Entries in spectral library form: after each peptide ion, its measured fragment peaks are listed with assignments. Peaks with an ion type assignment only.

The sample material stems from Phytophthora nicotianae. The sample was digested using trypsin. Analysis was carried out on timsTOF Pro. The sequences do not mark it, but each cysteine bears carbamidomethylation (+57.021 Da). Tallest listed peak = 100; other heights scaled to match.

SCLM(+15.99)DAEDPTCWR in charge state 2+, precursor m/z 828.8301
[
248.072:1 "b2+"
508.191:3 "b4+"
521.235:2 "y3+"
605.209:2 "b5-H2O+"
622.280:2 "y4+"
623.220:6 "b5+"
676.252:2 "b6-H2O+"
694.253:4 "b6+"
719.331:21 "y5+"
820.323:1 "precursor-NH3++"
823.299:8 "b7+"
834.364:10 "y6+"
938.326:9 "b8+"
963.404:9 "y7+"
1034.440:3 "y8+"
1149.472:7 "y9+"
1296.500:5 "y10+"
1391.570:1 "y11-H2O+"
1409.606:14 "y11+"
1569.610:2 "y12+"
1656.644:100 "precursor+"
]
Confidence in the match: secure, 99%

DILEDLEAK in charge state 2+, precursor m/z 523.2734
[
342.206:2 "b3+"
358.162:6 "int(LED)"
409.225:1 "y7++"
460.279:5 "y4+"
487.202:3 "int(EDLE)"
575.304:18 "y5+"
686.342:8 "y6-H2O+"
704.347:57 "y6+"
799.426:3 "y7-H2O+"
817.432:100 "y7+"
]
Confidence in the match: secure, 99%

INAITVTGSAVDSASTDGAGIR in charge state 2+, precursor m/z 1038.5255
[
299.172:2 "b3+"
412.257:3 "b4+"
473.283:1 "y5+"
513.297:2 "b5+"
594.364:3 "b6-H2O+"
612.374:4 "b6+"
689.364:2 "y7+"
695.411:3 "b7-H2O+"
713.425:4 "b7+"
770.434:2 "b8+"
776.396:3 "y8+"
910.502:4 "b10-H2O+"
928.517:3 "b10+"
934.462:3 "y10+"
1027.580:3 "b11+"
1049.483:3 "y11+"
1148.550:4 "y12+"
1363.651:5 "y15+"
1464.695:4 "y16+"
1664.796:3 "y18+"
2076.061:100 "precursor+"
]
Confidence in the match: secure, 99%